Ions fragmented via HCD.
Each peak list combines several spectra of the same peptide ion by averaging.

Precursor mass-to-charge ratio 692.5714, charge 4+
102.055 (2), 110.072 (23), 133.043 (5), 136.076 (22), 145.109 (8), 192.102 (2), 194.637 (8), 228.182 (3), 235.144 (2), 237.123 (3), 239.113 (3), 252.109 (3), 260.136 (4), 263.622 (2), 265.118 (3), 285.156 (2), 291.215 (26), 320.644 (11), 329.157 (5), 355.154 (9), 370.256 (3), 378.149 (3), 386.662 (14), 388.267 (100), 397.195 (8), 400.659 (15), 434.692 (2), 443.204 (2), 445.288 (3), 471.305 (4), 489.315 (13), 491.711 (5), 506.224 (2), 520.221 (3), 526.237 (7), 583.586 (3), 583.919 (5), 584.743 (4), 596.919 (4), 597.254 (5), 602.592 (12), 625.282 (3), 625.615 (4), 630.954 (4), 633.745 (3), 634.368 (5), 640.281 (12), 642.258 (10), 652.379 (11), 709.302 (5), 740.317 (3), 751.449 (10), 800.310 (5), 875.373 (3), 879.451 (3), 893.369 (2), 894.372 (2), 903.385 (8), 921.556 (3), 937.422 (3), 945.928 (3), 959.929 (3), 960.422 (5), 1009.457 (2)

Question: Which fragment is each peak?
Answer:
y1 +K[iTRAQ4plex]	291.215
y2 +P	388.267
y2(2+)	194.637
y3 +T	489.315
y4 +Y	652.379
y5 +V	751.449
y7 +GI	921.556
b1 +[iTRAQ4plex]-D	260.136
b2 +H	397.195
b3 +E	526.237
b3(2+)	263.622
b4 +N	640.281
b4(2+)	320.644
b5 +C[Carbamidomethyl]	800.310
b5(2+)	400.659
y2-H2O	370.256
y3-H2O	471.305
y4-H2O	634.368
b7-H3PO4(2+)	491.711
b8-H3PO4(2+)	520.221
b9-H3PO4(2+)	584.743
b10-H3PO4(2+)	642.258
b15-H3PO4(2+)	903.385
b16-H3PO4(2+)	959.929
b17-H3PO4(2+)	1009.457
int(YT-CO)	237.123
int(TH)	239.113
int(HN)	252.109
int(YT)	265.118
int(NGI)	285.156
E immonium	102.055
H immonium	110.072
C(cam) immonium	133.043
Y immonium	136.076
whole tag	145.109
b16-H3PO4(2+) 13C	960.422

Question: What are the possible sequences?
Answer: [iTRAQ4plex]-DHENC[Carbamidomethyl]IS[Phospho]GEDITHNGIVYTPK[iTRAQ4plex] (near certain)

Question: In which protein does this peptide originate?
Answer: Pregnancy zone protein (Pzp, Q61838), residues 638 to 658.